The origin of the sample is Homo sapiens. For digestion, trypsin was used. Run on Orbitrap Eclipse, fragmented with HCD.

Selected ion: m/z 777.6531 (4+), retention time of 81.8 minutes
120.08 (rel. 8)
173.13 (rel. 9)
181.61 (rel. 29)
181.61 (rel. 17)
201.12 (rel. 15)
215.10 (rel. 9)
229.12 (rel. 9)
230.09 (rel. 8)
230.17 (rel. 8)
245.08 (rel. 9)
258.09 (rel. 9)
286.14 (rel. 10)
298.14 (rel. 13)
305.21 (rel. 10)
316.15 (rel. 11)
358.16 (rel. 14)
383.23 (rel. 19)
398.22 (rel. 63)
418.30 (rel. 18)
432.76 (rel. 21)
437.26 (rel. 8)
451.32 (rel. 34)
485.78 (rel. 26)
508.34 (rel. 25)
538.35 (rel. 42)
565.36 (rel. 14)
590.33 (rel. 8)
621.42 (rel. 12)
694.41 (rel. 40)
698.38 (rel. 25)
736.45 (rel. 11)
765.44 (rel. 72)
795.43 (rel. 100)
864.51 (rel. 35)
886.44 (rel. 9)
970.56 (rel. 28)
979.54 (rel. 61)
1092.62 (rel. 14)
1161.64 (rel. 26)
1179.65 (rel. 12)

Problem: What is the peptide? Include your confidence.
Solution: (tmtpro)-LFEAVDLSIDESSLTGETTPC(cam)SK(tmtpro), very strong, 99%

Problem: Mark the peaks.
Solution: 451.32 -> y1, 538.35 -> y2, 698.38 -> y3, 795.43 -> y4, 398.22 -> y4²⁺, 418.30 -> b1, 565.36 -> b2, 694.41 -> b3, 765.44 -> b4, 864.51 -> b5, 979.54 -> b6, 1092.62 -> b7, 1179.65 -> b8, 1161.64 -> b8-H2O, 173.13 -> int LS-CO, 201.12 -> int LS, 215.10 -> int VD, 229.12 -> int DL, 230.09 -> int PC(cam)-CO, 245.08 -> int DE, 258.09 -> int PC(cam), 286.14 -> int AVD, 298.14 -> int DLS-H2O, 316.15 -> int DLS, 358.16 -> int IDE, 120.08 -> F immonium, 305.21 -> whole tag